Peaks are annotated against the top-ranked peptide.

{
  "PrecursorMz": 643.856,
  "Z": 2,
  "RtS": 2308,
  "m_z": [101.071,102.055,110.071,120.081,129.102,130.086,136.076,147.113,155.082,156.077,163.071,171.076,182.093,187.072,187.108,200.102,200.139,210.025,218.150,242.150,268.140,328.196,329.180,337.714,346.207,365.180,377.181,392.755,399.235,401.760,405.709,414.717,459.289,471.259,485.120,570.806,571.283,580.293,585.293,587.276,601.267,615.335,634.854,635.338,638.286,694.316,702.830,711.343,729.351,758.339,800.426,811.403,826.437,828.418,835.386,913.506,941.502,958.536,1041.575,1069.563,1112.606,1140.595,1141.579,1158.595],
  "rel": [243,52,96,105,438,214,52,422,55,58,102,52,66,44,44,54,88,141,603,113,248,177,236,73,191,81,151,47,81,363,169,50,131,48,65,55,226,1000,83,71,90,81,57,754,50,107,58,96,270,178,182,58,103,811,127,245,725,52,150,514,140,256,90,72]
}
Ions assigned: y1 +K = 147.113 | y2 +A = 218.150 | y3 +Q = 346.207 | y4 +L = 459.289 | b3 +RIE = 399.235 | b5 +GE = 585.293 | b7 +GS = 729.351 | b7^2 = 365.180 | b8 +V = 828.418 | b8^2 = 414.717 | b9 +L = 941.502 | b9^2 = 471.259 | b10 +Q = 1069.563 | b11 +A = 1140.595 | b11^2 = 570.806 | y1-18 = 129.102 | y1-17 = 130.086 | y2-18 = 200.139 | y3-18 = 328.196 | y3-17 = 329.180 | y11-18 = 1112.606 | b7-18 = 711.343 | b8-17 = 811.403 | b8-18^2 = 405.709 | a8 = 800.426 | a9 = 913.506 | precursor-18^2 = 634.854 | precursor-17^2 = 635.338 | internal-EG = 187.072 | internal-SV = 187.108 | internal-QA = 200.102 | internal-LQ = 242.150 | immonium Q = 101.071 | immonium E = 102.055
Possible sequences:
#1 RIEGEGSVLQAK: 99%
Chemical formula: C54H95N17O19 | Bonds covered: 7 of 11 | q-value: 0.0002 | Protein: Major vault protein (MVP, Q14764) | Taxon: Homo sapiens | Neutral mass: 1285.697 Da | Peptide ends: one end was not made by the enzyme | Order not fixed by the main ion series: R1-E3, G4-E5, G6-S7

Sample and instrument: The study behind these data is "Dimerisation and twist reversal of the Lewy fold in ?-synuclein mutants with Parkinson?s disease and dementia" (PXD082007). The sample derives from Homo sapiens. Conditions of this sample: material: brain; extract: sarkosyl-insoluble fraction; method: label-free LC-MS/MS, Q Exactive Plus. Digested with trypsin. Ion dissociation was performed by HCD.